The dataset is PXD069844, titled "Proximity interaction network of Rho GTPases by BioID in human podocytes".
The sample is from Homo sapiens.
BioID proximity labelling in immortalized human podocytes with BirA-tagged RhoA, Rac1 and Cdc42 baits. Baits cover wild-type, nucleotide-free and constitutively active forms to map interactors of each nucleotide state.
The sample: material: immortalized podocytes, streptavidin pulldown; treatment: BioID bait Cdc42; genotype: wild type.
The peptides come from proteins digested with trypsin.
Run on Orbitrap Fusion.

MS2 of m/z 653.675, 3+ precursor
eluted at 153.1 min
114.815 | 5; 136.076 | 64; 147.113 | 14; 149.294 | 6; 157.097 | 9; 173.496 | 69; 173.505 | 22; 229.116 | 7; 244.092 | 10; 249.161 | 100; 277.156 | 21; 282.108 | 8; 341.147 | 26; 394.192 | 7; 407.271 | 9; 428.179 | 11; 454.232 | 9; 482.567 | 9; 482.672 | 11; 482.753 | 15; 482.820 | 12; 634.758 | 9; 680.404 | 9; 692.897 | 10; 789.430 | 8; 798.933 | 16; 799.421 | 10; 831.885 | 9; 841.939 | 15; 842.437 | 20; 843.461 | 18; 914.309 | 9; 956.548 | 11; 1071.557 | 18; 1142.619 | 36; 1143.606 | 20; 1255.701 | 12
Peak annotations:
y1	147.113
y3	407.271
y5	680.404
y6	843.461
y7	956.548
y8	1071.557
y9	1142.619
y10	1255.701
y14(2+)	841.939
b2	277.156
y13-H2O(2+)	789.430
a2	249.161
int(DQ)	244.092
int(PDQ)	341.147
int(SPDQ)	428.179
int(PDQL)	454.232
immonium Y	136.076
y14(2+) 13C	842.437
Candidate: YISPDQLADLYK[+58.0055]SFIK [leaning]